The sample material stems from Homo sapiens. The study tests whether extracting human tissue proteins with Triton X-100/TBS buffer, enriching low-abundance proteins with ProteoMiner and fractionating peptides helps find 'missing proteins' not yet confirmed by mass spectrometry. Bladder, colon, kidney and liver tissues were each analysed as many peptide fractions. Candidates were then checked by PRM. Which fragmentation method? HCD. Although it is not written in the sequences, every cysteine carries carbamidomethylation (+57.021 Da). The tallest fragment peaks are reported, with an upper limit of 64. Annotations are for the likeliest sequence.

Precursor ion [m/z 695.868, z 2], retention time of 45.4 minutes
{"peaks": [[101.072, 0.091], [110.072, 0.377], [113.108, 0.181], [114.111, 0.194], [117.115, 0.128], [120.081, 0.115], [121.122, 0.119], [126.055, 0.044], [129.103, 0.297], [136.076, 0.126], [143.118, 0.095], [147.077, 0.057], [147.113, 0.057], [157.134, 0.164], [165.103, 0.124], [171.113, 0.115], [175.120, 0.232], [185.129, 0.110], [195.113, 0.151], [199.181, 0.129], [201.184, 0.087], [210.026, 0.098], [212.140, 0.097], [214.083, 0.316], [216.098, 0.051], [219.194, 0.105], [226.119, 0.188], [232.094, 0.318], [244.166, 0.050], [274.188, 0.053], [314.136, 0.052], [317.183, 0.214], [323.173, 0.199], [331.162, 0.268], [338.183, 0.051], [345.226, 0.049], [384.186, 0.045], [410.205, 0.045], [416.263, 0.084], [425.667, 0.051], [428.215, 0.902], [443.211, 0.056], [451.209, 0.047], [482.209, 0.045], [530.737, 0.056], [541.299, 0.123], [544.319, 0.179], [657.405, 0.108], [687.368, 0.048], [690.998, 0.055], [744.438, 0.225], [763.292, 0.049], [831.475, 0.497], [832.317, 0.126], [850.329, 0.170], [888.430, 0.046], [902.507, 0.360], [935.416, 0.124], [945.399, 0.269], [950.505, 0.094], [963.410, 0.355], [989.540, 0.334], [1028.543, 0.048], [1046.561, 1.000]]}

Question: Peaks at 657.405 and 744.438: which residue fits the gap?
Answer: A gap of 87.033 fits serine (S), residue mass 87.032.

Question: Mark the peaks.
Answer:
imm(Q) 101.072
a2 147.077
y1 175.120
b3-18 214.083
internal GSA 216.098
b3 232.094
y2 274.188
y3 345.226
b5-18 384.186
y4 416.263
y5 544.319
y6 657.405
y7 744.438
y8 831.475
y9 902.507
y10 989.540
y11-18 1028.543
y11 1046.561

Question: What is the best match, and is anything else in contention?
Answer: {"SSGLGSASSIQAAVR": "99%"}